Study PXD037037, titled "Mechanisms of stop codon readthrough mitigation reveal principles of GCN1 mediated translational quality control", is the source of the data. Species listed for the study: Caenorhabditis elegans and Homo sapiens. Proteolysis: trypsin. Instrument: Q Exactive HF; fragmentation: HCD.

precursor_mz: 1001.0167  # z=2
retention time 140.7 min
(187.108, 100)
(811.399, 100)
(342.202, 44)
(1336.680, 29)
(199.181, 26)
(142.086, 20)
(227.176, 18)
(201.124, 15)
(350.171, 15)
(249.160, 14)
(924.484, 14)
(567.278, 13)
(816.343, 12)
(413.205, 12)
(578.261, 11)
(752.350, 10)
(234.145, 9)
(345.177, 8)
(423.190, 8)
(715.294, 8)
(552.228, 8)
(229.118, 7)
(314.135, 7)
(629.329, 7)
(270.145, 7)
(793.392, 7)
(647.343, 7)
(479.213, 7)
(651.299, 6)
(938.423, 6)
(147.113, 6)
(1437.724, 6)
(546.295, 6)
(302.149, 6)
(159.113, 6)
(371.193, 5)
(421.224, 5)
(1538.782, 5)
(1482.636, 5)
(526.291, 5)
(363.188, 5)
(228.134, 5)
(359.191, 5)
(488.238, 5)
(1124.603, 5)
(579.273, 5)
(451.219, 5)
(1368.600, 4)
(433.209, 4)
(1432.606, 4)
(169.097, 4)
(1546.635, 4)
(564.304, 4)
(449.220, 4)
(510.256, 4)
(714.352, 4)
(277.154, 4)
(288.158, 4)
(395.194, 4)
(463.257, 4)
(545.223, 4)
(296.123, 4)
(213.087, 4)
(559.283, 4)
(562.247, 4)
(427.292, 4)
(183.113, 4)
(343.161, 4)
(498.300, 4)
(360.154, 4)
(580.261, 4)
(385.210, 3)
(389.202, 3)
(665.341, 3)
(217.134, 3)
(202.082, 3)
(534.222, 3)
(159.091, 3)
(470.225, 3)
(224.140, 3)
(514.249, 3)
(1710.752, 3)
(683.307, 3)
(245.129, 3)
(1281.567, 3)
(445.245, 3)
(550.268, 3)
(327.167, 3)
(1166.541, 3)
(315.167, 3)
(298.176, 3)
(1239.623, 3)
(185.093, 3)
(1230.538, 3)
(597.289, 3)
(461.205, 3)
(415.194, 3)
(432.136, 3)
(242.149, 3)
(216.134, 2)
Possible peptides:
#1 LYK(+58.01)TTPDTVIPFGFESK - 75%
Measured neutral mass: 2000.019 Da
Peak identities: y1 at 147.113, y2 at 234.145, y3 at 363.188, y4 at 510.256, y5 at 567.278, y6 at 714.352, y7 at 811.399, y8 at 924.484, y10 at 1124.603, y11 at 1239.623, y12 at 1336.680, y13 at 1437.724, y14 at 1538.782, b2 at 277.154, b3 at 463.257, b4 at 564.304, y2-H2O at 216.134, y3-H2O at 345.177, y7-H2O at 793.392, b3-H2O at 445.245, b4-H2O at 546.295, b5-H2O at 647.343, a2 at 249.160, int. TPD-H2O at 296.123, int. PFG at 302.149, int. TPD at 314.135, int. K(+58.01)TT-H2O at 371.193, int. K(+58.01)TT at 389.202, int. PDTV at 413.205, int. YK(+58.01)T-H2O at 433.209, int. PFGF at 449.220, int. YK(+58.01)T at 451.219, int. PDTVI at 526.291, int. PFGFE at 578.261